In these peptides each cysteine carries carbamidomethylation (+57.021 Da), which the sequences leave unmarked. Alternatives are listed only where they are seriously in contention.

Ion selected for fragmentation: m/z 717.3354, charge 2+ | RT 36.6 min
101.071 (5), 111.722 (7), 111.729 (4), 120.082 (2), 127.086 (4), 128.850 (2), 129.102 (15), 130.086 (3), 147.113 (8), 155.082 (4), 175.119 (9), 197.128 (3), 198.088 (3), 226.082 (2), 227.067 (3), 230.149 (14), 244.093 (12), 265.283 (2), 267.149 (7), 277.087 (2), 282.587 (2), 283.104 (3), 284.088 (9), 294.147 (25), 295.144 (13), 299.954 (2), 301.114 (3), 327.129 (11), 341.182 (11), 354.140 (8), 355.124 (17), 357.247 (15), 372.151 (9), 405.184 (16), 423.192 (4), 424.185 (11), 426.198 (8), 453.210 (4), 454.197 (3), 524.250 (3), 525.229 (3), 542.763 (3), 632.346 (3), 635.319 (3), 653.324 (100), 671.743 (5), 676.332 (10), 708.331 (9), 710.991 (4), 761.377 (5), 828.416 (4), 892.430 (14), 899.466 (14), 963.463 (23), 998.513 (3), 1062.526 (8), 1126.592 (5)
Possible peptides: {"QDGAVAMEM[Oxidation]QPLK": "high"}
Mods: oxidation on M9
Elemental formula: C59H100N16O21S2
Monoisotopic mass: 1432.6690 Da
Precursor error: -8.9 ppm
Explained intensity: 61%
Bonds covered: 10 of 12
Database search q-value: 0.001
Neutral mass: 1432.656 Da
Order not shown by the fragments: M9-Q10, P11-L12
Labelled peaks: 147.11 y1; 357.25 y3; 632.35 y5; 761.38 y6; 892.43 y7; 963.46 y8; 1062.53 y9; 653.32 y12 2+; 244.09 b2; 301.11 b3; 372.15 b4; 129.10 y1-H2O; 130.09 y1-NH3; 899.47 y8-CH4SO; 1126.59 y11-CH4SO; 226.08 b2-H2O; 227.07 b2-NH3; 283.10 b3-H2O; 284.09 b3-NH3; 354.14 b4-H2O; 355.12 b4-NH3; 453.21 b5-H2O; 454.20 b5-NH3; 524.25 b6-H2O; 525.23 b6-NH3; 101.07 a1; 708.33 parent-H2O 2+; 277.09 int. EM[Oxidation]

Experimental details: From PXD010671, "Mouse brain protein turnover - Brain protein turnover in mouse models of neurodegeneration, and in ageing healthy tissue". The sample was taken from Mus musculus. Enzyme: trypsin. Fragment spectra were generated by HCD and measured on Q Exactive.